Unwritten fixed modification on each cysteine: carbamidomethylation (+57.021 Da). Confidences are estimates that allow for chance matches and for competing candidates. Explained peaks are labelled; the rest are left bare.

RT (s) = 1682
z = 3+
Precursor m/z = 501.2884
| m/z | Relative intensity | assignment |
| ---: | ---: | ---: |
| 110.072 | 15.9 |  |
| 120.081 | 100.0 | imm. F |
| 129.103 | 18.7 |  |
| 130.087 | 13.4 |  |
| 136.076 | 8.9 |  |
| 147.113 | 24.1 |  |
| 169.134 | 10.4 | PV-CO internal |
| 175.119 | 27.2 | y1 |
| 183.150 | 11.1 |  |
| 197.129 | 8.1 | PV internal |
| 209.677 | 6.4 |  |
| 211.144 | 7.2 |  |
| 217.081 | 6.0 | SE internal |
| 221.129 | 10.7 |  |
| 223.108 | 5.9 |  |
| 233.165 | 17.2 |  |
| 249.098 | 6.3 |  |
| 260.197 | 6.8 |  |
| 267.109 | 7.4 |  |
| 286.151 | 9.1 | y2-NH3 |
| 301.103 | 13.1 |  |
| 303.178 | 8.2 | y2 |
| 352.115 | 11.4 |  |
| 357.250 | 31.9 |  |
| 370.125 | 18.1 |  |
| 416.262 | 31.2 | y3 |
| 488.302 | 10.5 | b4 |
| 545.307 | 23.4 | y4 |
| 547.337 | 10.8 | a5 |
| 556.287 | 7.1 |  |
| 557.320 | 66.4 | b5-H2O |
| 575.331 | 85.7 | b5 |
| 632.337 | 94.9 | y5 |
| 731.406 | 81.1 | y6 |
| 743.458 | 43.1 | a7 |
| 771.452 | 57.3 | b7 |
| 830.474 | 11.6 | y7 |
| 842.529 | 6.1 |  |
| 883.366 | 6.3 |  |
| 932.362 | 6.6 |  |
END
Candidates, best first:
#1 RLFASPVVSELQR (very high)
Formula: C67H112N20O19
Monoisotopic mass: 1500.8413 Da
Precursor error: +1.4 ppm
Explained intensity: 72%
Bond coverage: 9 of 12

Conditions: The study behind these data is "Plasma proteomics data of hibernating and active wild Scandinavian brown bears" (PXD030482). Sampled organism(s): Ursus arctos arctos. Sample conditions: material: blood plasma (EDTA); extract: 50K MWCO filter permeate. The digestion used trypsin. Spectra were recorded on Q Exactive HF using HCD fragmentation.